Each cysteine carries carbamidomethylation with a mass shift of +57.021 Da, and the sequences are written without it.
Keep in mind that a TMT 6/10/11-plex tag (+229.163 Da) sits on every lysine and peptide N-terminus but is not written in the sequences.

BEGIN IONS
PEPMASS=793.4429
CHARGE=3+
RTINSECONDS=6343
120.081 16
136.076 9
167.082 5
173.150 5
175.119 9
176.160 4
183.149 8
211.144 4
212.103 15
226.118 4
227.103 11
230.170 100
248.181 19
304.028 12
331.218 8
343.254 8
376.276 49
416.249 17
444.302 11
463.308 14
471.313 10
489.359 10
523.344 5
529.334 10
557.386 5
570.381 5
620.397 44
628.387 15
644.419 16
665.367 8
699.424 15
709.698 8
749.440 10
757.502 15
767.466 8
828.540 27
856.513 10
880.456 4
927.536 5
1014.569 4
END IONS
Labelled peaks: 120.08 -> Imm-F; 226.12 -> int. APG; 230.17 -> tag ion; 331.22 -> b1; 376.28 -> y1; 444.30 -> b2; 523.34 -> y2; 557.39 -> b3; 620.40 -> y3; 644.42 -> b4; 757.50 -> b5; 767.47 -> y4; 828.54 -> b6
Likeliest peptide: TLISLAPGSPNPSM(+15.99)FPFK, almost certain, 98%
PTMs: oxidation on M14
Monoisotopic mass: 2377.3121 Da
Protein match: Kynurenine/alpha-aminoadipate aminotransferase, mitochondrial (Aadat, Q9WVM8)
Observed mass: 2377.307 Da
Residues the ladder does not order: P7-M14

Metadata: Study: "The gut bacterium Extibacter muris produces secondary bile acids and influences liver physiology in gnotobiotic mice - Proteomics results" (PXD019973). This one is from Mus musculus. Experimental condition: material: liver. Protease for the digest: trypsin. Source instrument: Q Exactive HF.